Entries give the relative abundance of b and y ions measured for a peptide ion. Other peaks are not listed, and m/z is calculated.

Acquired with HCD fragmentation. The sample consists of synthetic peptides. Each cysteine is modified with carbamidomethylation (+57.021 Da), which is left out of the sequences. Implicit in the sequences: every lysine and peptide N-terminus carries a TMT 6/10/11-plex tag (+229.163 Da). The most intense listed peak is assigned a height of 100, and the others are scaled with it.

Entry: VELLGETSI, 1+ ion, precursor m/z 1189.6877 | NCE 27
329.239 24 b1
458.281 42 b2
571.365 61 b3
684.449 100 b4
741.471 36 b5
861.456 6 y8
870.513 94 b6
971.561 62 b7
1058.593 40 b8

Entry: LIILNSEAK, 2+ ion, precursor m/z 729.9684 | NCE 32
343.254 100 b1
376.276 31 y1
447.313 42 y2
456.338 98 b2
569.422 65 b3
576.355 12 y3
663.387 25 y4
682.506 33 b4
777.430 38 y5
796.549 13 b5
883.581 5 b6
890.514 37 y6
1003.599 31 y7
1012.624 9 b7
1083.661 6 b8
1116.683 25 y8

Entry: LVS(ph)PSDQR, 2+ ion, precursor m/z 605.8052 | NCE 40
175.119 13 y1
303.178 100 y2
343.254 24 b1
418.204 2 y3
442.323 11 b2
602.289 17 y5
908.433 1 b6